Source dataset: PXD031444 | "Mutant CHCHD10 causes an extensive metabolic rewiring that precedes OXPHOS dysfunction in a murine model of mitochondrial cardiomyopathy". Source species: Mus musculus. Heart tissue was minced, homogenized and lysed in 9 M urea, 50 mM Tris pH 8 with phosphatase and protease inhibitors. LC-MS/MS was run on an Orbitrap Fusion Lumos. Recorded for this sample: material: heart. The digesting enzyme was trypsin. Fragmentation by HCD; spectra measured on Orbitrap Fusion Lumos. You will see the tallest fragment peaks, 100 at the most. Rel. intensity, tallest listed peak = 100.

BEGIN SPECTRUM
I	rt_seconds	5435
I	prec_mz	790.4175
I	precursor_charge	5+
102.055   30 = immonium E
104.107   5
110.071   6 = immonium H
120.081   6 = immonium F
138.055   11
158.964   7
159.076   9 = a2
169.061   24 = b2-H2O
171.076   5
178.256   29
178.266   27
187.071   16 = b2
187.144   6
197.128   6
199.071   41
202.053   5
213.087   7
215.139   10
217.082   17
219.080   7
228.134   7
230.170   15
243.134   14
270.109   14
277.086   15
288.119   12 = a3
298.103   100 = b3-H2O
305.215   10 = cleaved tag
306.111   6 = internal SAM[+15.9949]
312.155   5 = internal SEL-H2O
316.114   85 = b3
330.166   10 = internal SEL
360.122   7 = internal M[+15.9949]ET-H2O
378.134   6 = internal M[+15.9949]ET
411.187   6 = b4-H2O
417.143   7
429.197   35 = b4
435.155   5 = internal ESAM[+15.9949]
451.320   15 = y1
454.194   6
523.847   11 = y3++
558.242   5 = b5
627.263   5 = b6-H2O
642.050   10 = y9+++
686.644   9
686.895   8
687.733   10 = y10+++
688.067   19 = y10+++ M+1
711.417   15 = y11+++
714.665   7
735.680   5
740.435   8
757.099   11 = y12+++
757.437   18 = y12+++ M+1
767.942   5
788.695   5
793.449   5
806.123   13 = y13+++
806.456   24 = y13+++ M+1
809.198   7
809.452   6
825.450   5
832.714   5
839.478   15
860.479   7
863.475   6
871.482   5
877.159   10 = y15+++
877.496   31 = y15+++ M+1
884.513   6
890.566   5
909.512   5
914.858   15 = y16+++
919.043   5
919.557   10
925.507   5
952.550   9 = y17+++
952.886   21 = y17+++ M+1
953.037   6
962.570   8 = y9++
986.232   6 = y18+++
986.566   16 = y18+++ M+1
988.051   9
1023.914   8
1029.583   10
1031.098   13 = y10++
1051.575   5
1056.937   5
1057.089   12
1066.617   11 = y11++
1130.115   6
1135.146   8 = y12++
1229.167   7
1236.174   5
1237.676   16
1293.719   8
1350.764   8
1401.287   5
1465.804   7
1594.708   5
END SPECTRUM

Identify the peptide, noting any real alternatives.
{"[+42.0106]-GSELESAM[+15.9949]ETLINVFHAHSGK[+304.2071]EGDK[+304.2071]YK[+304.2071]": 0.99}

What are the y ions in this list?
y1, y3, y9, y10, y11, y12, y13, y15, y16, y17 and y18.

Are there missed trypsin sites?
Missed cleavages: 2; C-terminal to K21 and K25.

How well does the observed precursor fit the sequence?
The m/z calculates to 790.4184, so the error is -1.1 ppm.